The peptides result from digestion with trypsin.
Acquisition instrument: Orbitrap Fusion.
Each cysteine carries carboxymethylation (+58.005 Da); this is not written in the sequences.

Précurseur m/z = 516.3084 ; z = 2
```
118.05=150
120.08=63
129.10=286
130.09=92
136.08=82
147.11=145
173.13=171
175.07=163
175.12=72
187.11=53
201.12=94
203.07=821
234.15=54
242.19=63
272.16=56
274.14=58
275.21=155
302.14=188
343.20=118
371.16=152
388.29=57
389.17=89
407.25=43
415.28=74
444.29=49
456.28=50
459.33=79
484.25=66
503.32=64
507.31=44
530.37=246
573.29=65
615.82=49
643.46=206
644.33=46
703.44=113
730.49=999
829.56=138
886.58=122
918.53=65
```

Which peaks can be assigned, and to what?
129.10: y1-H2O
130.09: y1-NH3
147.11: y1
173.13: a2
201.12: b2
234.15: y2
407.25: y8-H2O²⁺
503.32: y5
507.31: prec-H2O²⁺
703.44: y7
918.53: y9

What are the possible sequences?
LSQSLGLVSK (very high)

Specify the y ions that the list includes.
y1, y2, y5, y7 and y9.

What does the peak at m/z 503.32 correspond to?
The peak at m/z 503.32 belongs to y5, i.e. the last 5 residues (GLVSK), charge 1+.

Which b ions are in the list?
b2.

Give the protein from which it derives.
3'-5' RNA helicase YTHDC2 (YTHDC2, Q9H6S0), residues 81 to 90.